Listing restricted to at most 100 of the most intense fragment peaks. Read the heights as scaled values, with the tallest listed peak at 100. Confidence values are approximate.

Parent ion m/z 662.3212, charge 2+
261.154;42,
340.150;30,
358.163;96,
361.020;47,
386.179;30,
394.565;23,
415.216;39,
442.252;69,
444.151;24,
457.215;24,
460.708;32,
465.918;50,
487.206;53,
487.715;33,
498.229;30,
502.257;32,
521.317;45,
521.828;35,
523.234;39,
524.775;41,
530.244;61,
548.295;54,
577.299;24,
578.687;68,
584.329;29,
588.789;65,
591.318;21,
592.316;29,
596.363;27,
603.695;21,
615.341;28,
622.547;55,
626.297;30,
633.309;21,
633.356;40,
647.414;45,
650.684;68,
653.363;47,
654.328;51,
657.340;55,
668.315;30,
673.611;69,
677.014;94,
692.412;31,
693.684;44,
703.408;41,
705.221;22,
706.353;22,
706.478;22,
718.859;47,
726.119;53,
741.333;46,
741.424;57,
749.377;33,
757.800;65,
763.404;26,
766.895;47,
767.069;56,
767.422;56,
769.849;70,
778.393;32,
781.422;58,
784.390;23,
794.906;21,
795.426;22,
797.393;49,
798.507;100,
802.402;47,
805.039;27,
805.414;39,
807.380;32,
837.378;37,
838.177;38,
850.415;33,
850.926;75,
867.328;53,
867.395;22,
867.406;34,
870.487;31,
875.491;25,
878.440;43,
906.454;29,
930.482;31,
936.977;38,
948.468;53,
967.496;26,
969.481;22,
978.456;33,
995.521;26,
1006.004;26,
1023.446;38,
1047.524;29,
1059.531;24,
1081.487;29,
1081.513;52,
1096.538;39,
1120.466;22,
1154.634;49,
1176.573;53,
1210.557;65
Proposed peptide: IEDVSKEFVEE [fairly confident, 90%]
Monoisotopic mass: 1322.6242 Da; Share of listed intensity explained: 13%; Backbone bonds with an ion: 8 of 10; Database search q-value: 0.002
Assigned peaks: b3-H2O = 340.150 | b3 = 358.163 | y4 = 523.234 | b10^2+ = 588.789 | y7 = 867.406 | b8 = 948.468 | b9 = 1047.524 | y9 = 1081.513 | b10 = 1176.573 | y10 = 1210.557

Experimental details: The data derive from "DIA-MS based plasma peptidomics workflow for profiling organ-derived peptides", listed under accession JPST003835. Source organism: Mus musculus. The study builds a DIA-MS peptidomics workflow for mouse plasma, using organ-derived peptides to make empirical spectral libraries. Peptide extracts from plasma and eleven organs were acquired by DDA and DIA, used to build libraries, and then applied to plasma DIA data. Sample conditions: material: liver; extract: endogenous peptide extract. Protease digestion: not performed. Spectra were acquired on timsTOF HT.